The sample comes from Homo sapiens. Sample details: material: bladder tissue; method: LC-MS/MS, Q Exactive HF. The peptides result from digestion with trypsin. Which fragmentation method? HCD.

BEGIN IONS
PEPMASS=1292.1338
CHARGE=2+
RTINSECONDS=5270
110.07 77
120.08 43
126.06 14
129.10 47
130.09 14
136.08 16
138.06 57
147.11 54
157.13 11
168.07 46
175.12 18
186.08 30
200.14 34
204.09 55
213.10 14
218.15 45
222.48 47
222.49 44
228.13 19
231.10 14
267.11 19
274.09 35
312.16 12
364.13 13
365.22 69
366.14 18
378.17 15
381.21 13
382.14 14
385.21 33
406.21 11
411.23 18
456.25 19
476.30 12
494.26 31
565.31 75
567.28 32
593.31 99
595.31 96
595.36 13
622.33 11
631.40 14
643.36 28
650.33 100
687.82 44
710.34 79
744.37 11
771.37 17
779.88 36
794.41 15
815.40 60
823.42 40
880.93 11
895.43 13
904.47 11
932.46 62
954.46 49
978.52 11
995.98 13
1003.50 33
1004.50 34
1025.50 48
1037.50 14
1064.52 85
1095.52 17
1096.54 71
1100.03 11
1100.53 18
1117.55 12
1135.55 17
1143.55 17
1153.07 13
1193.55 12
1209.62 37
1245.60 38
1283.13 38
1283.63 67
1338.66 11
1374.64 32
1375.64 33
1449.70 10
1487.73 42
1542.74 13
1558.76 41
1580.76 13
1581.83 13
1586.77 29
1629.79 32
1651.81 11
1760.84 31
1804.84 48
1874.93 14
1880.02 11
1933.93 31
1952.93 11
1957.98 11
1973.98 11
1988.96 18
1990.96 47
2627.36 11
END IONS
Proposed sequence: ALEAAHGPGQANQEIAAMIDTEFAK
Confidence: 0.99
Modifications: none; Molecular formula: C111H175N31O38S; Calculated monoisotopic mass: 2582.2435 Da; Cleavages seen: 20 of 24; Protein match: TGF-beta-activated kinase 1 and MAP3K7-binding protein 1 (TAB1, Q15750); Species: Homo sapiens; Neutral mass: 2582.253 Da
What each peak is:
650.33  b7
593.31  b6
595.31  y5
1064.52  y20++
710.34  y6
110.07  H immonium
565.31  a6
1096.54  y10
365.22  y3
1283.63  precursor-NH3++
932.46  b10
815.40  b17++
147.11  y1
954.46  y8
1025.50  y9
1990.96  y19
129.10  y1-H2O
218.15  y2
687.82  b14++
120.08  F immonium
1487.73  b15
1558.76  b16
823.42  y7
1245.60  b13
1283.13  precursor-H2O++
1209.62  y11
779.88  b16++
200.14  y2-H2O
1004.50  b11 isotope
1003.50  b11
385.21  b4
1375.64  b14 isotope
1374.64  b14
1629.79  b17
1760.84  b18
494.26  y4
1933.93  y18
456.25  b5
1988.96  b20
1100.53  b12-NH3
771.37  b16-NH3++
1135.55  y22++
378.17  internal TEF
231.10  internal TE
130.09  y1-NH3
1580.76  y14
995.98  y19++
1117.55  b12
1651.81  y15
622.33  a7
157.13  a2
1100.03  y21++
744.37  b15++
1338.66  y12
880.93  b18++
1449.70  y13-NH3
Further peaks fit a co-eluting peptide: EHDWNNSISQYTEALNIADYAK, 2+, precursor 1291.59. Ions: b2 267.11, y3 381.21, b3 382.14, y5 567.28, y7 794.41, y9 978.52, y14 1586.77